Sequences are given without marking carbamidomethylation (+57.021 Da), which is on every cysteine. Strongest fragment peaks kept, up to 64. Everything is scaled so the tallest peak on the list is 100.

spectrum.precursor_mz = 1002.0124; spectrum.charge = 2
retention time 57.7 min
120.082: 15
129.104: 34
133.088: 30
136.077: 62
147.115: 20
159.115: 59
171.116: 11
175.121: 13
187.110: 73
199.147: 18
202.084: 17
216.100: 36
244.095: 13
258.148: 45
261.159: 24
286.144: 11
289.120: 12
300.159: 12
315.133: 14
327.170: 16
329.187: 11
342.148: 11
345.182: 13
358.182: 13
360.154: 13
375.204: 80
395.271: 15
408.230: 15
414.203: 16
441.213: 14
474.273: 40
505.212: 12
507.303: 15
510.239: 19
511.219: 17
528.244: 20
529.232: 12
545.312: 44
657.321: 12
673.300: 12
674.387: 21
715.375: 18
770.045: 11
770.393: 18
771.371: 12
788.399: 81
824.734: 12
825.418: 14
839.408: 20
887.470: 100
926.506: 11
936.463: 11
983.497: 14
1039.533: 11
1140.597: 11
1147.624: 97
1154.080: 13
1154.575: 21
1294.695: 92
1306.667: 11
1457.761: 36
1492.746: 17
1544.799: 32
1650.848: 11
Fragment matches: 120.08 = imm F | 129.10 = y1-H2O | 136.08 = imm Y | 147.12 = y1 | 159.12 = a2 | 171.12 = internal VA | 187.11 = b2 | 202.08 = internal SN | 216.10 = internal NE-CO | 244.10 = internal NE | 258.15 = b3 | 261.16 = y2 | 289.12 = internal SNS | 300.16 = internal EAV | 315.13 = internal NEA | 327.17 = b4-H2O | 345.18 = b4 | 360.15 = internal ASNS | 375.20 = y3 | 414.20 = internal VNEA | 441.21 = b5-H2O | 474.27 = y4 | 507.30 = internal FFIV | 528.24 = b6-H2O | 529.23 = b6-NH3 | 545.31 = y5 | 770.39 = y7-H2O | 771.37 = y7-NH3 | 788.40 = y7 | 887.47 = y8 | 1147.62 = y10 | 1294.70 = y11 | 1457.76 = y12 | 1544.80 = y13
Potential peptides: {"SVASNSYFFIVNEAVNNK": "very high"}
Calculated mass: 2001.9796 Da
Precursor error: +15.3 ppm
Share of listed intensity explained: 73%
Bonds covered: 14 of 17
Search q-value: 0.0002
From protein: GyrI-like domain-containing protein (RAK27_00725, A0AAW9JRG8)
Residues: 53-70
Protein's organism: Carnobacterium maltaromaticum
Precursor neutral mass: 2002.010 Da
Order not fixed by the main ion series: S1-V2, F9-I10, N12-E13

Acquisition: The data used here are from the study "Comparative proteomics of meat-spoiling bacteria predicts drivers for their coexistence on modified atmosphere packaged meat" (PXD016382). Sample conditions: material: bacterial cells; medium: meat simulation medium; time: exponential growth phase. Proteins were cut into peptides with trypsin. The fragmentation method was HCD, and the measurements were made on Q Exactive HF-X.